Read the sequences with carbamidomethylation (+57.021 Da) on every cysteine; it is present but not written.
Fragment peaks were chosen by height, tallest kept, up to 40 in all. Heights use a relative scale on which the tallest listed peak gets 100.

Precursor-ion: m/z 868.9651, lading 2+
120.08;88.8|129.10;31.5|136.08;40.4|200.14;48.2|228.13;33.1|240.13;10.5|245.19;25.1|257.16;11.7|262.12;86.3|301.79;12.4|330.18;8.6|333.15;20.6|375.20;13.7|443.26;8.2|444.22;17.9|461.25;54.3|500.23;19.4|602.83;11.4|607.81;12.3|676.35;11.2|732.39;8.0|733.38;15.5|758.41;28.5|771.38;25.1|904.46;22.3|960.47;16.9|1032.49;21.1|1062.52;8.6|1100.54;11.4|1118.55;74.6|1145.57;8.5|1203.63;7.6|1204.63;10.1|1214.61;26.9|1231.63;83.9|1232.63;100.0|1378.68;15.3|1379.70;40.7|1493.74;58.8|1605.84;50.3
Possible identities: {"KQGFPSLSDTGIFNIL": "secure"}
Mods: none
Molecular formula: C80H125N19O24
Calculated mass: 1735.9145 Da
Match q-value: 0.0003
Source protein: DNA ligase (SMACR_00082, A0A8S8ZKB7)
Organism: Sordaria macrospora
Observed mass: 1735.916 Da
Order taken from the database: K1-Q2, G3-F4, P5-L7, S8-D9, T10-G11
Annotation: 240.13 is b2-NH3, 245.19 is y2, 257.16 is b2, 333.15 is QGF internal, 375.20 is IFN internal, 444.22 is b4-NH3, 461.25 is b4, 500.23 is PSLSD internal, 758.41 is b7, 960.47 is b9, 1100.54 is b11-H2O, 1118.55 is b11, 1203.63 is a12, 1204.63 is a12+i, 1214.61 is b12-NH3, 1231.63 is b12, 1232.63 is b12+i, 1378.68 is b13, 1605.84 is b15

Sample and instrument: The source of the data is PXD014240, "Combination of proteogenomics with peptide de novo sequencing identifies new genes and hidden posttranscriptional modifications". Organism(s): Sordaria macrospora. Sample details: strain: R19027 (wild type); genotype: wild type; genome: PRJNA391581; material: mycelium; time: 7 days; medium: BMM liquid medium; method: trypsin digestion, pH 8. The digestion used trypsin.